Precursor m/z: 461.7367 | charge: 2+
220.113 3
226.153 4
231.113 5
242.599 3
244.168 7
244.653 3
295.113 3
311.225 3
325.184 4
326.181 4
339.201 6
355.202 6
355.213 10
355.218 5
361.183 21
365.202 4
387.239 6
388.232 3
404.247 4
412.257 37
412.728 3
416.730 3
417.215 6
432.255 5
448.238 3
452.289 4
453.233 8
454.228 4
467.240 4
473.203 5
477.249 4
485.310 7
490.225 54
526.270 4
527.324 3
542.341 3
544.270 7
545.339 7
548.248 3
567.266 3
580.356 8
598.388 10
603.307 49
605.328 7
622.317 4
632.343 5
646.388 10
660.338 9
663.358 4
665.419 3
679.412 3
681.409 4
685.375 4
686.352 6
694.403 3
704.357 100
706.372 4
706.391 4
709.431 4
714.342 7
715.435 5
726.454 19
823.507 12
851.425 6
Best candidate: AFTLEADR
Assignment confidence: 99%
Lower-ranked matches: none
Modified residues: none
Matched intensity: 44%
Bond coverage: 5 of 7
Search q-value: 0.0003
Neutral mass: 921.459 Da
Assigned peaks:
220.113 3 n/a
226.153 4 n/a
231.113 5 n/a
242.599 3 n/a
244.168 7 n/a
244.653 3 n/a
295.113 3 n/a
311.225 3 n/a
325.184 4 n/a
326.181 4 n/a
339.201 6 n/a
355.202 6 n/a
355.213 10 n/a
355.218 5 n/a
361.183 21 y(3)
365.202 4 n/a
387.239 6 n/a
388.232 3 n/a
404.247 4 n/a
412.257 37 n/a
412.728 3 n/a
416.730 3 n/a
417.215 6 y(7)-H2O^2+
432.255 5 n/a
448.238 3 n/a
452.289 4 n/a
453.233 8 n/a
454.228 4 n/a
467.240 4 n/a
473.203 5 y(4)-NH3
477.249 4 n/a
485.310 7 n/a
490.225 54 y(4)
526.270 4 n/a
527.324 3 n/a
542.341 3 n/a
544.270 7 b(5)-H2O
545.339 7 n/a
548.248 3 n/a
567.266 3 n/a
580.356 8 n/a
598.388 10 n/a
603.307 49 y(5)
605.328 7 n/a
622.317 4 n/a
632.343 5 n/a
646.388 10 n/a
660.338 9 n/a
663.358 4 n/a
665.419 3 n/a
679.412 3 n/a
681.409 4 n/a
685.375 4 n/a
686.352 6 y(6)-H2O
694.403 3 n/a
704.357 100 y(6)
706.372 4 n/a
706.391 4 n/a
709.431 4 n/a
714.342 7 n/a
715.435 5 n/a
726.454 19 n/a
823.507 12 n/a
851.425 6 y(7)

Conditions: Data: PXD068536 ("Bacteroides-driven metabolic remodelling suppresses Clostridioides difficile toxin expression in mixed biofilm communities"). Derived from Phocaeicola dorei CL02T00C15. Sample conditions: strain: CL02T00C15; medium: SAB+ broth. The protease here was trypsin. The peptides were measured on timsTOF Pro.